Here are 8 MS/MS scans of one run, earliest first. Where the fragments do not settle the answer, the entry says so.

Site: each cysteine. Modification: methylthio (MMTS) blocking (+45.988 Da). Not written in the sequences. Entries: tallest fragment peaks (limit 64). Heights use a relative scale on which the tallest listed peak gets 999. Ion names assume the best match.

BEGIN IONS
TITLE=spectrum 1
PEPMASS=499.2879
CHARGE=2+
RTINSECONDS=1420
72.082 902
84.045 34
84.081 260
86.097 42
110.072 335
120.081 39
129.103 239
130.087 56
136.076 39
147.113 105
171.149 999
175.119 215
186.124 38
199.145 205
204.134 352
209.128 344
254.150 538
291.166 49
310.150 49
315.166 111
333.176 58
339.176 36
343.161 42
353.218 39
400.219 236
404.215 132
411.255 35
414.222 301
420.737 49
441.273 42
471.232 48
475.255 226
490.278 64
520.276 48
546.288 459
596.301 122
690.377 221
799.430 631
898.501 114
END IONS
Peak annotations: none
Top candidate: no reliable match

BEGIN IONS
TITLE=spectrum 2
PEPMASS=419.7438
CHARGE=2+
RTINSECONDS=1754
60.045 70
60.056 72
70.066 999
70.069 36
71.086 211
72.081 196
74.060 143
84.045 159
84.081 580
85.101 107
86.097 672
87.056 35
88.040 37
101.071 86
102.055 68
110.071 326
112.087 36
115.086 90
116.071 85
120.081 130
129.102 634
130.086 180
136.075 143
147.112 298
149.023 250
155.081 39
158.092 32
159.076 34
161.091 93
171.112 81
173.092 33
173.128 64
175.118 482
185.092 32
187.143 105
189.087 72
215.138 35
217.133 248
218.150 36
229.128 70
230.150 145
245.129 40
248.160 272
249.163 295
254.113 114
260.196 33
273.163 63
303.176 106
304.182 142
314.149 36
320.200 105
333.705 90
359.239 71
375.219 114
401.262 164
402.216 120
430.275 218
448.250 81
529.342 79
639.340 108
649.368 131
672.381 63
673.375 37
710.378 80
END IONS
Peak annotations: none
Top candidate: unassigned

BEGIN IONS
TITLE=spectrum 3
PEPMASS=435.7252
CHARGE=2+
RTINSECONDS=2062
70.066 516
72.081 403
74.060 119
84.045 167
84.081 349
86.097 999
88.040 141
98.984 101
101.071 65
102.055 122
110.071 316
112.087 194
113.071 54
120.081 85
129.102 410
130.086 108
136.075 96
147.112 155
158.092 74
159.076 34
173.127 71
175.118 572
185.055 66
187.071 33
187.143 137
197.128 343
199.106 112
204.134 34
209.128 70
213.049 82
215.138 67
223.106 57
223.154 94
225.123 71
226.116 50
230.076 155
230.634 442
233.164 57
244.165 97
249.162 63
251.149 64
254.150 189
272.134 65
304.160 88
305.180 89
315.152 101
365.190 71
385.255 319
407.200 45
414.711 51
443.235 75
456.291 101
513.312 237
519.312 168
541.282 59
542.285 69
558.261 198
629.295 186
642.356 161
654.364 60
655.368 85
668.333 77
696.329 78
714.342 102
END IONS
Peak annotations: [(175.118, "y1 +R"), (304.160, "y2 +E"), (225.123, "b2 +[Gln->pyro-Glu]-QL"), (696.329, "b6"), (158.092, "y1-NH3"), (443.235, "y3-NH3"), (558.261, "y4-NH3"), (629.295, "y5-NH3"), (315.152, "y5-NH3^2"), (84.045, "a1"), (197.128, "a2"), (668.333, "a6"), (86.097, "Imm-L/I"), (88.040, "Imm-D"), (101.071, "Imm-Q"), (102.055, "Imm-E"), (112.087, "Imm-R-NH3")]
Top candidate: [Gln->pyro-Glu]-QLADRER - 0.30
Likely also present: DNEGAPLR, 2+, precursor 436.22. Ions: b2 230.076, y3 385.255, y4 456.291, y5 513.312, y6 642.356

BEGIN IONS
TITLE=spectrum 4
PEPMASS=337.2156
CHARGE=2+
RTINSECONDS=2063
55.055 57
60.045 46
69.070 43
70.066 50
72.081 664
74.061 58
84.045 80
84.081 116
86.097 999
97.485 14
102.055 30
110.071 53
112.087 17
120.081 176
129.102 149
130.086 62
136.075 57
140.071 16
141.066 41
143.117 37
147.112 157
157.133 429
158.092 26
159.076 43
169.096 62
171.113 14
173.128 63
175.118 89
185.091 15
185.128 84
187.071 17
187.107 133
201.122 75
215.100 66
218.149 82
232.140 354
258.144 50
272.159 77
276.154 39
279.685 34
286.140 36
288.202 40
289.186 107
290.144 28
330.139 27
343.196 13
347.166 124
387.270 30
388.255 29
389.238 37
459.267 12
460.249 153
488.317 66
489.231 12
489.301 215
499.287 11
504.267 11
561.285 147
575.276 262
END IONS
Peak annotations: [(147.112, "y1 +K"), (218.149, "y2 +A"), (289.186, "y3 +A"), (388.255, "y4 +V"), (489.301, "y5 +T"), (185.128, "b2 +AI"), (129.102, "y1-H2O"), (130.086, "y1-NH3"), (201.122, "y2-NH3"), (272.159, "y3-NH3"), (157.133, "a2"), (143.117, "int. VA-CO"), (171.113, "int. VA"), (343.196, "int. TVAA"), (72.081, "Imm-V"), (74.061, "Imm-T"), (84.081, "Imm-K-NH3"), (86.097, "Imm-L/I")]
Top candidate: AITVAAK - 0.80

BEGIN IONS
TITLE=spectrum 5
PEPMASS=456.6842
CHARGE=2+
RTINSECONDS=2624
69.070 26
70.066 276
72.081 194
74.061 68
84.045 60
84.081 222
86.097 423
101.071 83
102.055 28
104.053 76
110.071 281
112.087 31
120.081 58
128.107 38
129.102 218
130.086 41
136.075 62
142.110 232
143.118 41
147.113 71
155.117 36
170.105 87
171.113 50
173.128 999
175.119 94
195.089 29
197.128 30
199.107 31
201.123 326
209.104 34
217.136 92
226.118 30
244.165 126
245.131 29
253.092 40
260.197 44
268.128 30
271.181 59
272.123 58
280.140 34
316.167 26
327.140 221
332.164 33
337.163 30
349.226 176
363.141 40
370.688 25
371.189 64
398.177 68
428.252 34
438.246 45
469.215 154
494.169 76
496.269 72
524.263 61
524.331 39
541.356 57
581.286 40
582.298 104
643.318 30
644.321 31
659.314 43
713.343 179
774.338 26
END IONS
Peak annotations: none
Top candidate: no peptide assigned

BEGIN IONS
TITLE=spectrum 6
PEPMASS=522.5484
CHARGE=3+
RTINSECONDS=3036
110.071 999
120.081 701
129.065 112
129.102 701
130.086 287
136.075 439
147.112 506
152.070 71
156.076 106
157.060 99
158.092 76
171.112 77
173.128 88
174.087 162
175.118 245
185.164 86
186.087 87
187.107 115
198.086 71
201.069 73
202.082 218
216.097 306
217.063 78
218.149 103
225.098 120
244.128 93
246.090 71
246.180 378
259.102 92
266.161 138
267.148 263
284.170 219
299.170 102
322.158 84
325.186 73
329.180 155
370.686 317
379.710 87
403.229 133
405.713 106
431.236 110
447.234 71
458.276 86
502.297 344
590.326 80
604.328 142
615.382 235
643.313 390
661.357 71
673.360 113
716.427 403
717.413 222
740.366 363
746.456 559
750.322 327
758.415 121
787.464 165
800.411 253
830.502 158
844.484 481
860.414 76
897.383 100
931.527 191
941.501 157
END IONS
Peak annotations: none
Top candidate: no peptide assigned
Several fragments fit a peptide of similar m/z: NSGATIVVER, 2+, precursor 523.28. Ions: y1 175.118, b2 202.082, b3 259.102, y3 403.229, y4 502.297, y5 615.382, y6 716.427, y7 787.464, y8 844.484

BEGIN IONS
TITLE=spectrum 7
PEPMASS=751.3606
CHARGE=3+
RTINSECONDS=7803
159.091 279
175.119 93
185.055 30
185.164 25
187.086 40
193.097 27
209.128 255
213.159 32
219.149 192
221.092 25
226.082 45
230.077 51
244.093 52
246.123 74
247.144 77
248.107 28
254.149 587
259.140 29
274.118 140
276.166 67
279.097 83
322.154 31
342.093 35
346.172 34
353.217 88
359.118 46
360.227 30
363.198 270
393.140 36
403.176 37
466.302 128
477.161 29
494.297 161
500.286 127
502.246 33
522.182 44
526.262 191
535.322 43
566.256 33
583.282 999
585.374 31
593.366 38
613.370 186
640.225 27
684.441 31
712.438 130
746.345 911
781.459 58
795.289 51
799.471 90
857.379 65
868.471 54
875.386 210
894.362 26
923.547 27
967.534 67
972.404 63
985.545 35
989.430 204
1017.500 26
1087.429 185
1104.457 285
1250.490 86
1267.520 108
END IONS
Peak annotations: none
Top candidate: unidentified

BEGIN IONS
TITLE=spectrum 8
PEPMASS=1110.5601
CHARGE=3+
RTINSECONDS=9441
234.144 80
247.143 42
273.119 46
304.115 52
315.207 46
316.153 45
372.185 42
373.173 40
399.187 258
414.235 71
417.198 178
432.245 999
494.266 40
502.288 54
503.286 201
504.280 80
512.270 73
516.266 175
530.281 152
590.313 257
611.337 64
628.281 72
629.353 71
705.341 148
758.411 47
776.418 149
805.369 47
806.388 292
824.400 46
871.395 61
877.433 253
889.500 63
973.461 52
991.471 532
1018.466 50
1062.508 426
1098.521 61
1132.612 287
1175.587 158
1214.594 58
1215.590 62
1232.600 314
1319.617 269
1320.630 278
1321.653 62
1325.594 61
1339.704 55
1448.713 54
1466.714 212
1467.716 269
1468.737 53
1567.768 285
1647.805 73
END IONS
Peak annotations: none
Top candidate: unknown

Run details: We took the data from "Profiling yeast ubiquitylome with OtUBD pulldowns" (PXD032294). Material from Saccharomyces cerevisiae was analysed. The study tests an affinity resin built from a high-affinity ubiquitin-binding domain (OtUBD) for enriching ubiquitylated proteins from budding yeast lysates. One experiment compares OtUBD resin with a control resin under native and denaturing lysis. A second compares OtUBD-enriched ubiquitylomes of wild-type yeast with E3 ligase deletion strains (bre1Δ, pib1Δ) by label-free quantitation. Sample conditions: material: whole cell lysate, affinity pulldown eluate; medium: YPD; time: mid-exponential phase. Cleaved with trypsin. Recorded on Q Exactive.